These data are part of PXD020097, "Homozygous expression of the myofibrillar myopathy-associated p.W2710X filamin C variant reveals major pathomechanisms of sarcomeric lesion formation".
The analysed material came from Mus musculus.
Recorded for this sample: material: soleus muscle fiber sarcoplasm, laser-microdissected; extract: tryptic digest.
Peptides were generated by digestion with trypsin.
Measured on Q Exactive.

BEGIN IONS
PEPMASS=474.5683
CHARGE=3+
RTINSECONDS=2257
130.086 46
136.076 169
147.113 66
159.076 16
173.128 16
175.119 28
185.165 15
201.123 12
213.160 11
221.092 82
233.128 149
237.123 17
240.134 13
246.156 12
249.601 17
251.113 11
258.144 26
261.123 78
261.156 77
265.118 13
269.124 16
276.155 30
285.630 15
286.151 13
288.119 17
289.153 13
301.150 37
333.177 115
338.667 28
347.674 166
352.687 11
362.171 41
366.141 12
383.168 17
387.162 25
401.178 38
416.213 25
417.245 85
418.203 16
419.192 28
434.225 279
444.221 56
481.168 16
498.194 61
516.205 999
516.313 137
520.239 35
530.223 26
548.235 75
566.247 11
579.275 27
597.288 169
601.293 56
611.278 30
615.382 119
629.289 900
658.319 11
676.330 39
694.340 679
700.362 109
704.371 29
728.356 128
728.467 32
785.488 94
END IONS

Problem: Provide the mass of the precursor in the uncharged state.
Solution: Mass (neutral) 1420.683 Da, computed as (m/z − 1.00728) × 3.

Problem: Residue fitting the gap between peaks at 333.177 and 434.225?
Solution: The gap is 101.048, which matches threonine (T), residue mass 101.048.

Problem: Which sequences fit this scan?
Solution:
  ERDDLVPYTGEK 98%

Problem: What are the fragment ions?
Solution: 147.113: y1; 276.155: y2; 333.177: y3; 434.225: y4; 597.288: y5; 694.340: y6; 347.674: y6++; 286.151: b2; 401.178: b3; 516.205: b4; 629.289: b5; 728.356: b6; 130.086: y1-NH3; 258.144: y2-H2O; 416.213: y4-H2O; 579.275: y5-H2O; 676.330: y6-H2O; 338.667: y6-H2O++; 269.124: b2-NH3; 383.168: b3-H2O; 498.194: b4-H2O; 249.601: b4-H2O++; 611.278: b5-H2O; 601.293: a5; 700.362: a6; 159.076: int(TG); 185.165: int(LV-CO); 213.160: int(LV); 233.128: int(PY-CO); 237.123: int(YT-CO); 261.123: int(PY); 265.118: int(YT); 288.119: int(TGE); 362.171: int(PYT); 387.162: int(RDD); 419.192: int(PYTG); 548.235: int(PYTGE); 136.076: imm(Y)

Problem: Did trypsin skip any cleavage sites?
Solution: Missed after R2; count 1.

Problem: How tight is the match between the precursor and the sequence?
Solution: The mass error is -0.2 ppm, as the calculated m/z is 474.5684.